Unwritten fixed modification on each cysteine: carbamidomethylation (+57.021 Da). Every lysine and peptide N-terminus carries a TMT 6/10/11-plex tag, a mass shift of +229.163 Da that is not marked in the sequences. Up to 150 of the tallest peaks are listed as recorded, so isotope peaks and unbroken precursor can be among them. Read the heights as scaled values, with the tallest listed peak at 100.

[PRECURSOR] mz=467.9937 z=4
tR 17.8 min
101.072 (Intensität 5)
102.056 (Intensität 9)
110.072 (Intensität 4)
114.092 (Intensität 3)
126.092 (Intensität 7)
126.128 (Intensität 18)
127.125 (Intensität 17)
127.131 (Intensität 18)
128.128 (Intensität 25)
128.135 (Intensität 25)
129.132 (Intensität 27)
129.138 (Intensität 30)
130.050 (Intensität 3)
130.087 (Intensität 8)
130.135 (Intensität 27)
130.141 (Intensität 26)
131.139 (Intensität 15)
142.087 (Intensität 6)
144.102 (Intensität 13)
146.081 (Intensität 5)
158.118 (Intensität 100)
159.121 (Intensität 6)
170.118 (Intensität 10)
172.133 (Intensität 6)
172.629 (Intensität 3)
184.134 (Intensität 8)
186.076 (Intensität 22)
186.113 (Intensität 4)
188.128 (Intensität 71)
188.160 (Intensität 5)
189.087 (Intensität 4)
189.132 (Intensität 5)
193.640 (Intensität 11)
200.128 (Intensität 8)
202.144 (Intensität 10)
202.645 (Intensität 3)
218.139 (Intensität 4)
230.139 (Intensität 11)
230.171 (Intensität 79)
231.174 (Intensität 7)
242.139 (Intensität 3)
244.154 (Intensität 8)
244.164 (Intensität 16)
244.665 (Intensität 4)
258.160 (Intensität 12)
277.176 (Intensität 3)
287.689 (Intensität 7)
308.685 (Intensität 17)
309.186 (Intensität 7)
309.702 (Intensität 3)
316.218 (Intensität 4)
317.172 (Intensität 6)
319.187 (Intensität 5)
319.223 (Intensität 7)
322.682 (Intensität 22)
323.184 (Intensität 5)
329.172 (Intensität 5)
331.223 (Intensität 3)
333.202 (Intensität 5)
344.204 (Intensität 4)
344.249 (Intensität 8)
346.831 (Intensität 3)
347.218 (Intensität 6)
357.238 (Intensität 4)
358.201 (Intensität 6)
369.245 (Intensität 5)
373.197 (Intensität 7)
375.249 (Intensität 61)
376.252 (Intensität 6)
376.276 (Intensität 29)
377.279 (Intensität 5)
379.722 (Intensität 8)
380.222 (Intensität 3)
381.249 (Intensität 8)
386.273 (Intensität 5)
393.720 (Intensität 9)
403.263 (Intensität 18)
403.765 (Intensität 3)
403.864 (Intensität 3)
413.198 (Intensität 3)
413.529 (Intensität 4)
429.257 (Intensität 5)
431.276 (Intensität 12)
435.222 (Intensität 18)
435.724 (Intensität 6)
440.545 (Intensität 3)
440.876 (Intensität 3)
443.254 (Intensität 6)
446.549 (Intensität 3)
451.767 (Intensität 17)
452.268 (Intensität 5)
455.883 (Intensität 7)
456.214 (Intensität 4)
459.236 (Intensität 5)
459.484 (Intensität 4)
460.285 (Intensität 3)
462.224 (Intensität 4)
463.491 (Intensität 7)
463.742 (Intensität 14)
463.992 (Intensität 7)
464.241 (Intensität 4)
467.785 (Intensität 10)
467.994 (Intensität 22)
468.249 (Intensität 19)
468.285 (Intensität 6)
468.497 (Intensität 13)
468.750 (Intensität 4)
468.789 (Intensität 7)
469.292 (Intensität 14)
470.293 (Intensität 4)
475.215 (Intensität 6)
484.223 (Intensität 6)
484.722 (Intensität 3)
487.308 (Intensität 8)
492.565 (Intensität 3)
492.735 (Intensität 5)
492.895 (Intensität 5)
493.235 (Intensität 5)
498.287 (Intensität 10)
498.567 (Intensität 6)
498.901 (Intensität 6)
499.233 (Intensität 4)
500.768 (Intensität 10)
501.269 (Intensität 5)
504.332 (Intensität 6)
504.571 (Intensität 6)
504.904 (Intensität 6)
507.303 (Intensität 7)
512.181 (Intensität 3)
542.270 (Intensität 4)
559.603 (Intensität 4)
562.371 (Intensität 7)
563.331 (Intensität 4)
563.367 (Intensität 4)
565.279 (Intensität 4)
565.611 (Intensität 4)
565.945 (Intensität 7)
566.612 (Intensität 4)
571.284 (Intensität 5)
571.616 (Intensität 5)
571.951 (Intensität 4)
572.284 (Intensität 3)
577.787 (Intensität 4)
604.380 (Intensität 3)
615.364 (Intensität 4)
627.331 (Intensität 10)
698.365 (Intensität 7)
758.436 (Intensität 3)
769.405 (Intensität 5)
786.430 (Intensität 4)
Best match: unidentified
Neutral mass: 1867.946 Da

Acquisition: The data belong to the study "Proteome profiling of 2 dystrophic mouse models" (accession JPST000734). Sample organism: Mus musculus. Enzymatic digestion was performed using trypsin. MS instrument: Q Exactive | fragmentation: HCD.